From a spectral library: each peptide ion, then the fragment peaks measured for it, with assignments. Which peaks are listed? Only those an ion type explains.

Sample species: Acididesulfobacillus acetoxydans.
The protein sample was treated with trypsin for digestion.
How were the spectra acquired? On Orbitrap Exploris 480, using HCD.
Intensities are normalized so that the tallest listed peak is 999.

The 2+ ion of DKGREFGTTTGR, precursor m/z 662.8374
1064.522 <43> "y10-NH3"
868.425 <50> "y8"
739.377 <48> "y7"
654.325 <437> "parent-NH3++"
653.831 <177> "parent-H2O++"
605.324 <999> "y11++"
596.812 <45> "y11-NH3++"
596.323 <33> "y11-H2O++"
592.312 <24> "y6"
541.276 <55> "y10++"
512.765 <22> "y9++"
457.252 <19> "b4"
226.121 <16> "b2-H2O"
215.114 <15> "y2-NH3"
175.120 <49> "y1"
Confidence in the match: confident

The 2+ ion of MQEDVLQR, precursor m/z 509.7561
887.463 <224> "y7"
870.438 <301> "y7-NH3"
869.454 <27> "y7-H2O"
759.403 <999> "y6"
741.393 <52> "y6-H2O"
630.361 <291> "y5"
515.333 <212> "y4"
504.179 <25> "b4"
501.239 <27> "parent-NH3++"
487.148 <10> "b4-NH3"
444.235 <27> "y7++"
435.230 <224> "y7-H2O++"
416.263 <199> "y3"
399.237 <22> "y3-NH3"
389.150 <29> "b3"
344.147 <21> "internal EDV"
303.180 <83> "y2"
286.153 <36> "y2-NH3"
260.108 <255> "b2"
258.110 <27> "internal QE"
243.081 <105> "b2-NH3"
232.113 <25> "a2"
230.116 <12> "internal QE-CO"
175.120 <90> "y1"
104.053 <650> "imm M"
101.072 <20> "imm Q"
Confidence in the match: confident

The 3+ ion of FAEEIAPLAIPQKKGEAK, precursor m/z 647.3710
1279.782 <274> "y12"
1069.646 <144> "y10"
998.601 <177> "y9"
897.022 <117> "y17++"
885.522 <999> "y8"
862.003 <293> "y16++ iso1"
861.509 <247> "y16++"
796.977 <196> "y15++"
732.457 <199> "y14++"
675.913 <542> "y13++"
640.393 <821> "y12++"
477.199 <139> "b4"
372.181 <86> "internal EEI"
354.168 <108> "internal EEI-H2O"
353.221 <103> "internal APLA"
348.158 <155> "b3"
330.132 <108> "internal AEE"
282.182 <223> "internal IAP"
219.114 <507> "b2"
218.151 <98> "y2"
191.119 <627> "a2"
147.114 <87> "y1"
129.103 <485> "y1-H2O"
120.081 <999> "imm F"
102.056 <85> "imm E"
Confidence in the match: confident